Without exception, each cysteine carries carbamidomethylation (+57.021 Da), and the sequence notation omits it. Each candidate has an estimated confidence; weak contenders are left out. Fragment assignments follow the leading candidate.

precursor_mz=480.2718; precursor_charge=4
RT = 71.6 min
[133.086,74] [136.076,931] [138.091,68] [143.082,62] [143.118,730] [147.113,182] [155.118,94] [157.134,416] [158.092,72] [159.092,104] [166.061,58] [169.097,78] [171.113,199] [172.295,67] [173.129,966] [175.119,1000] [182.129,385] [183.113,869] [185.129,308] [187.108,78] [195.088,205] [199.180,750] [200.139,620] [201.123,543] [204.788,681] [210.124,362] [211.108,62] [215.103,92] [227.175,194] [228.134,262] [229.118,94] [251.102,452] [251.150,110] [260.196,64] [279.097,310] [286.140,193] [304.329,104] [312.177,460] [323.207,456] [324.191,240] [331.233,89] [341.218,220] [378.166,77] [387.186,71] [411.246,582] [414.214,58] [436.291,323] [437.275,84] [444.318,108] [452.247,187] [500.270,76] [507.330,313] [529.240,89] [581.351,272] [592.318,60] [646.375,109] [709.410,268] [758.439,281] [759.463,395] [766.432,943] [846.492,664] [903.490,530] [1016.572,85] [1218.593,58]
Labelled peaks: 136.076 -> Imm-Y, 143.118 -> internal AV-CO, 157.134 -> internal LA-CO, 158.092 -> y1-NH3, 171.113 -> internal AV, 175.119 -> y1, 185.129 -> internal LA, 187.108 -> internal VD-CO, 195.088 -> internal HG, 199.180 -> internal LL-CO, 200.139 -> a2, 210.124 -> b2-H2O, 211.108 -> b2-NH3, 215.103 -> internal VD, 227.175 -> internal LL, 228.134 -> b2, 251.102 -> internal DY-CO, 251.150 -> internal LH, 279.097 -> internal DY, 286.140 -> internal AVD, 312.177 -> y2, 323.207 -> b3-H2O, 324.191 -> b3-NH3, 341.218 -> b3, 378.166 -> internal VDY, 411.246 -> y3, 414.214 -> internal YLH, 436.291 -> b4-H2O, 437.275 -> b4-NH3, 452.247 -> y8^2, 507.330 -> b5-H2O, 529.240 -> internal DYLH, 581.351 -> y5, 709.410 -> y6, 766.432 -> y7, 903.490 -> y8, 1016.572 -> y9
Sequence: QVLLAVDYLHGQGIVHR
Estimated confidence: 99%
Close rivals: none
Error: -0.2 ppm

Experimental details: For digestion, trypsin was used. The instrument in this experiment was Q Exactive.